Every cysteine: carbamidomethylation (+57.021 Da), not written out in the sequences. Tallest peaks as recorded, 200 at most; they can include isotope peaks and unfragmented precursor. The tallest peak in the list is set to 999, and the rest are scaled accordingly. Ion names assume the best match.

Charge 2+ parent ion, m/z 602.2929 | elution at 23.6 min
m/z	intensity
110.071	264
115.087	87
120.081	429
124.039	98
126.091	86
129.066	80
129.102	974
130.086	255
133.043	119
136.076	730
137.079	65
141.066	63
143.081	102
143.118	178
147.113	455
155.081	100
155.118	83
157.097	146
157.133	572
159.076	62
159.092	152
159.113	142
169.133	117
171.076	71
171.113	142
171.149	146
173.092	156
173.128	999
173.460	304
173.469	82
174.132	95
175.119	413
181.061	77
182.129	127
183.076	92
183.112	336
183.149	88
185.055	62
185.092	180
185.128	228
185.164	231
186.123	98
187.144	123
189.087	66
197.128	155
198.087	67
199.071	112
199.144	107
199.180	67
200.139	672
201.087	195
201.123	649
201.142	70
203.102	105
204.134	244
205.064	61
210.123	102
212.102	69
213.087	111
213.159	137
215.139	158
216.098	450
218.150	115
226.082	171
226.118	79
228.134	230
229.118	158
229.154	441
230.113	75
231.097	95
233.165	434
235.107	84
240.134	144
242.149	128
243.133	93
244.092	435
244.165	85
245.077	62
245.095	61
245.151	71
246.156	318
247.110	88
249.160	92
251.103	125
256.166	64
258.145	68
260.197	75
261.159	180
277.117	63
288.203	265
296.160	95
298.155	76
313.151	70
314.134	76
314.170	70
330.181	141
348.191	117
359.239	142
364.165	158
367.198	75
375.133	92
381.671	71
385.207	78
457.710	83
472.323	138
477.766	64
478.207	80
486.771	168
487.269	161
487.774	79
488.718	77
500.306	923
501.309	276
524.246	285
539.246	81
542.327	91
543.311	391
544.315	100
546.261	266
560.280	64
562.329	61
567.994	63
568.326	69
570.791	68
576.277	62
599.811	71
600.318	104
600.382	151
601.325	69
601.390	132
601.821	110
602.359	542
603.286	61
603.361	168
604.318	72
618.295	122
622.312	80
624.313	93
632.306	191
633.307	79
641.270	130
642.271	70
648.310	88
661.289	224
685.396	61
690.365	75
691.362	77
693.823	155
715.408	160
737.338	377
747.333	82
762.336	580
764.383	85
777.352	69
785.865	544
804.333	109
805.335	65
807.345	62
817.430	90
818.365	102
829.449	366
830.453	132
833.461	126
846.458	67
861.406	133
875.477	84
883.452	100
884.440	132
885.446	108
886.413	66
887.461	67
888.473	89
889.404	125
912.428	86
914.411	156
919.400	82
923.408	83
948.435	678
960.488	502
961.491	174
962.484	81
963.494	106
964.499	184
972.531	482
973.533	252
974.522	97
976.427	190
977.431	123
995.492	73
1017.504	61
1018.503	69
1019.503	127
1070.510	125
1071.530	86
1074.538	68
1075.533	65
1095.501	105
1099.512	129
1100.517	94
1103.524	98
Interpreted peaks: 175.119 (y1), 216.098 (a2), 226.082 (b2-H2O), 244.092 (b2), 245.095 (b2 iso1), 246.156 (y2), 359.239 (y3), 375.133 (b3), 472.323 (y4), 600.382 (y5), 715.408 (y6), 829.449 (y7), 830.453 (y7 iso1), 960.488 (y8), 961.491 (y8 iso1), 1071.530 (y9-H2O)
Top hit: NEMNDQLIAR 90%
Modified residues: none
Monoisotopic mass: 1202.5714 Da
Explained intensity: 11%
Residues the ladder does not order: N1-E2

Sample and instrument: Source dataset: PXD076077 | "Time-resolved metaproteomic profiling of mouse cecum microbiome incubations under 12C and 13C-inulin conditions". Proteins were subjected to digestion with trypsin. Acquisition details: instrument Orbitrap Fusion, fragmentation HCD.